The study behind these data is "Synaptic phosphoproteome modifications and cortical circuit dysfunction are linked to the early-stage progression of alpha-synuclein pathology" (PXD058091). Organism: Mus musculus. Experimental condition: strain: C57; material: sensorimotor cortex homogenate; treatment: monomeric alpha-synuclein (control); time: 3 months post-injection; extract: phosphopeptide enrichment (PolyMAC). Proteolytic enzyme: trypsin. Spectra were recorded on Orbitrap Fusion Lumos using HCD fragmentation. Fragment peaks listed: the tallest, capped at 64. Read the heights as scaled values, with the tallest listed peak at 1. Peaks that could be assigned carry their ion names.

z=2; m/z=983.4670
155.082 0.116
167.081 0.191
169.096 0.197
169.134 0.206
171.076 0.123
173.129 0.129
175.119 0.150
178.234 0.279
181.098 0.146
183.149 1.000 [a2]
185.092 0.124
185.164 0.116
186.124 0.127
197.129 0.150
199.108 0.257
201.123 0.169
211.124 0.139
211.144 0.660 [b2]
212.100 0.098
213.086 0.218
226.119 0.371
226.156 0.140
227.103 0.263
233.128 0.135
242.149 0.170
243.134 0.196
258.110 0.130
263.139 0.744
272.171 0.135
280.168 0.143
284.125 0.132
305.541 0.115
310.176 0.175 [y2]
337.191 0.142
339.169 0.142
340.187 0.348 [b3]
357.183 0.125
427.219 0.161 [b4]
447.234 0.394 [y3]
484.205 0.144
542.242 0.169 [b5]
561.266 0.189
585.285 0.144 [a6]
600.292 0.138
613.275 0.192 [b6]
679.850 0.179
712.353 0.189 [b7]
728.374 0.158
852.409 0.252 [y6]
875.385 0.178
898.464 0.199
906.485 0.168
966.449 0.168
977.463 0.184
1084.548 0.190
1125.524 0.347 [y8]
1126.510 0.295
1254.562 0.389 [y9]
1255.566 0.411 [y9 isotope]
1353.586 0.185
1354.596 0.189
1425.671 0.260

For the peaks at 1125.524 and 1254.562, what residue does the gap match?
The gap amounts to 129.038; the matching residue is glutamate (E) at residue mass 129.043.

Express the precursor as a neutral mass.
1964.919 Da, obtained as 2 × (m/z − 1.00728).

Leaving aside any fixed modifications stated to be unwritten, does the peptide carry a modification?
Yes (carbamidomethylation on C9).

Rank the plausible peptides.
PLESDAVEC[Carbamidomethyl]LNYQHYK
P(correct): 0.90

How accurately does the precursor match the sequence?
m/z (calc) = 983.4542; error = +13.0 ppm.

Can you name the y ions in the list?
y2, y3, y6, y8 and y9.

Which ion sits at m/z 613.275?
m/z 613.275 is b6: the first 6 residues (PLESDA), charge 1+.